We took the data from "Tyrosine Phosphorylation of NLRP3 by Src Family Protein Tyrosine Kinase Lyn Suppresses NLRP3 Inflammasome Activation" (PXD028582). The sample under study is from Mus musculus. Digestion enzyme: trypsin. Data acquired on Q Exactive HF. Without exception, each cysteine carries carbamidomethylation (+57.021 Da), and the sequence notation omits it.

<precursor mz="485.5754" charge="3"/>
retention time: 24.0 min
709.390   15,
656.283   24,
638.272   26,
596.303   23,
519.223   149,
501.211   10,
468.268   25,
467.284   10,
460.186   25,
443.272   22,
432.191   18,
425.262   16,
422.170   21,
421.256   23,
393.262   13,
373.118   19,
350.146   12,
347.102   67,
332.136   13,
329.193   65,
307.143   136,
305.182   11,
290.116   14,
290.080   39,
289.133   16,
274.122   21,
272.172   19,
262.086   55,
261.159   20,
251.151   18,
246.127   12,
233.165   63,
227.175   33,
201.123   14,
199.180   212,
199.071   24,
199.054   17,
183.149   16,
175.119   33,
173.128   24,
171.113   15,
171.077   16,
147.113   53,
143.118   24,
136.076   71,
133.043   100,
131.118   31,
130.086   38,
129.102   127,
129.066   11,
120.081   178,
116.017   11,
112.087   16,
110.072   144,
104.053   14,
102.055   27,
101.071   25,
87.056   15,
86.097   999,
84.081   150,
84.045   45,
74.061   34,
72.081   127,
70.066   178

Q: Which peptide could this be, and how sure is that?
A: {"LLCEGLLHPDCK": "99%"}

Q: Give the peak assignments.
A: 70.066 Imm-P | 74.061 y(1)++ | 84.045 Imm-E-H2O | 84.081 Imm-K-NH3 | 86.097 Imm-L/I | 102.055 Imm-E | 110.072 Imm-H | 129.102 y(1)-H2O | 130.086 y(1)-NH3 | 133.043 Imm-C(cam) | 143.118 internal GL-CO | 147.113 y(1) | 171.113 internal GL | 199.180 a(2) | 227.175 b(2) | 246.127 internal LC-CO | 251.151 internal LH | 262.086 internal CE-CO | 274.122 internal LC | 289.133 y(2)-H2O | 290.080 internal CE | 290.116 y(2)-NH3 | 307.143 y(2) | 347.102 internal CEG | 350.146 internal HPD | 373.118 internal PDC | 421.256 internal GLLH | 422.170 y(3) | 460.186 internal LCEG | 501.211 y(4)-H2O | 519.223 y(4) | 638.272 y(5)-H2O | 656.283 y(5)

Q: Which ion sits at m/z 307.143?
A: The identity of the m/z 307.143 peak is y(2): the last 2 residues (CK), charge 1+.